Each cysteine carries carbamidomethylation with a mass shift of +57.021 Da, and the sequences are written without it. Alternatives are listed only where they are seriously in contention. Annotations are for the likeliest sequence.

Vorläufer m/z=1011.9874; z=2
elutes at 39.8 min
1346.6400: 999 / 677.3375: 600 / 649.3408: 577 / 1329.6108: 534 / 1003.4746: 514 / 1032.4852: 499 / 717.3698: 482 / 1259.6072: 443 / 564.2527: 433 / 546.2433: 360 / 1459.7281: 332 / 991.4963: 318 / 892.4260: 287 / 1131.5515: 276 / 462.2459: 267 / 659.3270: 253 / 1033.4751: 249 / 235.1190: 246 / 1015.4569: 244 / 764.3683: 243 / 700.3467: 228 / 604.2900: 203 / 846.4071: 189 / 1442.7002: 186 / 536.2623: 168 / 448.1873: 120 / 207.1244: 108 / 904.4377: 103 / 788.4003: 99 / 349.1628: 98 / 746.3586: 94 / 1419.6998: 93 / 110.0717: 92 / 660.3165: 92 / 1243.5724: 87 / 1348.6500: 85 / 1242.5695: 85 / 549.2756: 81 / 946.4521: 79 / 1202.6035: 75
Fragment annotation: 110.0717: H immonium; 207.1244: int PH-CO; 235.1190: int PH; 349.1628: int GGPH; 448.1873: y(4); 536.2623: a(6); 546.2433: b(6)-H2O; 564.2527: b(6); 604.2900: y(5); 649.3408: a(7); 659.3270: b(7)-H2O; 660.3165: b(7)-NH3; 677.3375: b(7); 700.3467: y(6)-NH3; 717.3698: y(6); 746.3586: b(8)-H2O; 764.3683: b(8); 788.4003: b(16)++; 846.4071: y(7); 892.4260: b(10); 904.4377: y(18)++; 991.4963: b(11); 1003.4746: p-NH3++; 1015.4569: y(9)-NH3; 1032.4852: y(9); 1131.5515: y(10); 1202.6035: y(11); 1242.5695: y(12)-NH3; 1243.5724: y(12)-NH3 iso1; 1259.6072: y(12); 1329.6108: y(13)-NH3; 1346.6400: y(13); 1419.6998: b(15); 1442.7002: y(14)-NH3; 1459.7281: y(14)
Best hit: SQGGPHLSGAVGEEIRPSMN (near certain)
Mods: none
Elemental formula: C83H135N27O30S
Precursor error: +0.7 ppm
From protein: GRB2-related adapter protein 2 (GRAP2, O75791)
Protein positions: 164-183
Taxon: Homo sapiens
Measured neutral mass: 2021.960 Da

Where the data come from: This one is from Homo sapiens. Fragmentation was carried out by HCD.